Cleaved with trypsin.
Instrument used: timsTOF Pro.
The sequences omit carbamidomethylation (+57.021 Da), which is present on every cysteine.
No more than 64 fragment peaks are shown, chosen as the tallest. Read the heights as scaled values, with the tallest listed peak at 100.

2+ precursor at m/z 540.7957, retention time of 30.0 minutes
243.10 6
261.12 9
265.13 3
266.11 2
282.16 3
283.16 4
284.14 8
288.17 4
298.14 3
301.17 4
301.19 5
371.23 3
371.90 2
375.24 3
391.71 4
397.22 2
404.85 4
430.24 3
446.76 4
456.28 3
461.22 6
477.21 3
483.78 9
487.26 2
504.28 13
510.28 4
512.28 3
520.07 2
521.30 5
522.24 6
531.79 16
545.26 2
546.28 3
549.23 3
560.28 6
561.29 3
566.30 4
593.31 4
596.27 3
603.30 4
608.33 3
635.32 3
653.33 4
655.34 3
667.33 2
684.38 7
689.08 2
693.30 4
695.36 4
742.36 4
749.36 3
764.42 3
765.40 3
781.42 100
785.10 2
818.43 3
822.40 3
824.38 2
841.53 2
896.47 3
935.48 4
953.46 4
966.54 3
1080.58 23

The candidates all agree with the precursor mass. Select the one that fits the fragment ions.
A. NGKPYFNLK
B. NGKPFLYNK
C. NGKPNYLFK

NGKPYFNLK, candidate A. For the b and y ions, the match counts are 7 for A, 5 for B and 5 for C.

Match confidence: confident, 99%
Ions assigned: int(PY) (261.12); b3-H2O (282.16); b4 (397.22); y7-NH3^2 (446.76); y8^2 (483.78); y4-NH3 (504.28); y4 (521.30); int(PYFN) (522.24); precursor-H2O^2 (531.79); b5 (560.28); int(PYFNL) (635.32); y5 (684.38); y6 (781.42); y8 (966.54); precursor (1080.58)